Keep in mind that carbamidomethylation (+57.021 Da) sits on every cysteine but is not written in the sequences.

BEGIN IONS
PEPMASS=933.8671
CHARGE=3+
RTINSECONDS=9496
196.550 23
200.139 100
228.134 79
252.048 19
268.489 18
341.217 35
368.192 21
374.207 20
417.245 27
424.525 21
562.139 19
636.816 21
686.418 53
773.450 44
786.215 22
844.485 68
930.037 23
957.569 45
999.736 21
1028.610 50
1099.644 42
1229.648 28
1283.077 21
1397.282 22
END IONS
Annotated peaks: 200.139 a2 | 228.134 b2 | 341.217 b3 | 374.207 internal IPY | 417.245 y3 | 686.418 y6 | 773.450 y7 | 844.485 y8 | 957.569 y9 | 1028.610 y10 | 1099.644 y11
Candidate: NIIPYITLSTGAIETLAAIASGLVIER
Estimated confidence: 0.90
Next best: none close
PTMs: none | Elemental formula: C127H215N31O39 | Monoisotopic mass: 2798.5793 Da | Precursor mass error: +0.0 ppm | Intensity explained: 67% | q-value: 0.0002 | From protein: Solute carrier family 2 member 9 (SLC2A9, A0A671UK17) | Position in protein: 326-352 | Neutral mass: 2798.579 Da | Residues whose order the peaks leave open: N1-I2, P4-L16, G22-V24, I25-R27

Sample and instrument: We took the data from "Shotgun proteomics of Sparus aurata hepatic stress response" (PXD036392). Taxon: Sparus aurata. The peptides come from proteins digested with trypsin. The measurements were made on Q Exactive.